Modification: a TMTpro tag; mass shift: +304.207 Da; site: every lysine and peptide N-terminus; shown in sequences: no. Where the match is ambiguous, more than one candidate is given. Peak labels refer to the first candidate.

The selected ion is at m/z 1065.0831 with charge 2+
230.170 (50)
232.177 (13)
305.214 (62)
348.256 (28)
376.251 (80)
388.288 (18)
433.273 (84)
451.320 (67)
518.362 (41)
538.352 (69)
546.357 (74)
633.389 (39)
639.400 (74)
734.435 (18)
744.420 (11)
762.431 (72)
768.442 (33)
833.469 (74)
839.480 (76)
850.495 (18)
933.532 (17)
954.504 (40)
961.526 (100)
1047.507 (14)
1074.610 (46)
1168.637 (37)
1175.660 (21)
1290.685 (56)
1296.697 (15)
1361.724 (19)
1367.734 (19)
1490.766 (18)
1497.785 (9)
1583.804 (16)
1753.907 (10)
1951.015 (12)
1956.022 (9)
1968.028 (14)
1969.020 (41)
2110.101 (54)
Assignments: 451.320 = y1, 538.352 = y2, 639.400 = y3, 768.442 = y4, 839.480 = y5, 954.504 = y6, 1168.637 = y8, 1296.697 = y9, 1367.734 = y10, 1583.804 = y12, 1753.907 = y14, 376.251 = b1, 433.273 = b2, 546.357 = b3, 633.389 = b4, 762.431 = b5, 833.469 = b6, 961.526 = b7, 1074.610 = b8, 1175.660 = b9, 1290.685 = b10, 1361.724 = b11, 1490.766 = b12, 744.420 = b5-H2O, 348.256 = a1, 518.362 = a3, 734.435 = a5, 933.532 = a7, 305.214 = whole tag
Putative peptide: AGISEAQLTDAETSK
Confidence in the match: confident
Formula: C78[13C]14H155N19[15N]4O33
Bonds covered: 14 of 14
Protein: Actin nucleation-promoting factor WAS (Was, P70315)

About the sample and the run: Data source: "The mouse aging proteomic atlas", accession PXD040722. Sample source (organism): Mus musculus. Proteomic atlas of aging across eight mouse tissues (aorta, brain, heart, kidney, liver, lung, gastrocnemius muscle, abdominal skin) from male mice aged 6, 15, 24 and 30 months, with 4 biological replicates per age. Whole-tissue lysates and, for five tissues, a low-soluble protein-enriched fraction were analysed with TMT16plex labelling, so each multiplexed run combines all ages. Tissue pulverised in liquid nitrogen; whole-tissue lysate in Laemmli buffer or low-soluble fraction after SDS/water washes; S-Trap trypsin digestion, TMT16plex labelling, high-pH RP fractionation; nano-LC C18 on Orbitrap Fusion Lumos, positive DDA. Sample conditions: strain: C57BL/6J; genotype: wild type; mixed in run: ages 6, 15, 24 and 30 months. Digestion protease: trypsin. The mass spectrometer was Orbitrap Fusion Lumos.